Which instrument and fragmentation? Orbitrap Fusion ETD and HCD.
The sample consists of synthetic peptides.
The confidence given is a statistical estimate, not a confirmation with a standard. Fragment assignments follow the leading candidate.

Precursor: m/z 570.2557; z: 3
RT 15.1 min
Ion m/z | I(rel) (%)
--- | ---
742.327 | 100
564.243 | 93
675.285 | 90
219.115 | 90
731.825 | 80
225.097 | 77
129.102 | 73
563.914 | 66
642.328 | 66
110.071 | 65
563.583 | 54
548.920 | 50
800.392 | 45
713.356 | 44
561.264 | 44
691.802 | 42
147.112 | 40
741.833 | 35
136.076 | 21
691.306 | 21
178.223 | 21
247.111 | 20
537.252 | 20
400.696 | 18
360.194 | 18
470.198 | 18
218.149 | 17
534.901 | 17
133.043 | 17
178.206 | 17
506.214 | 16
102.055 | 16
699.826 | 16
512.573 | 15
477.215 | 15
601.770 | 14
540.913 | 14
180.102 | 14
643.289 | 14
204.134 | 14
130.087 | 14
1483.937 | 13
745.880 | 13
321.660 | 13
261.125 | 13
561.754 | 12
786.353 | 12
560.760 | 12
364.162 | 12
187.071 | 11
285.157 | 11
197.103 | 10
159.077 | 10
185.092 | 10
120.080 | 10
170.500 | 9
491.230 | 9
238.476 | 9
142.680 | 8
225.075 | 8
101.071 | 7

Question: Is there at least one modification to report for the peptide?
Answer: Affirmative: oxidation on M1 and oxidation on M4.

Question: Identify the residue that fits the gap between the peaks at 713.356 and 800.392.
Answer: Observed difference: 87.036. Matching residue: serine (S). Residue mass: 87.032.

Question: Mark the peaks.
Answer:
- 147.112: y1+
- 218.149: y2+
- 642.328: y6+
- 321.660: y6++
- 713.356: y7+
- 800.392: y8+
- 400.696: y8++
- 537.252: y11++
- 601.770: y12++
- 675.285: y13++
- 731.825: y14++
- 247.111: b2+
- 360.194: b3+
- 129.102: y1-H2O+
- 130.087: y1-NH3+
- 643.289: y13-CH4SO++
- 699.826: y14-CH4SO++
- 219.115: a2+
- 548.920: precursor-CH4SO+++
- 159.077: int. SA
- 187.071: int. GE
- 197.103: int. SH-CO
- 225.097: int. SH
- 261.125: int. IM[+15.9949]
- 102.055: imm(E)
- 110.071: imm(H)

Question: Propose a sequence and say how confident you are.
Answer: M[+15.9949]VIM[+15.9949]ESGESAASHEAK [almost certain]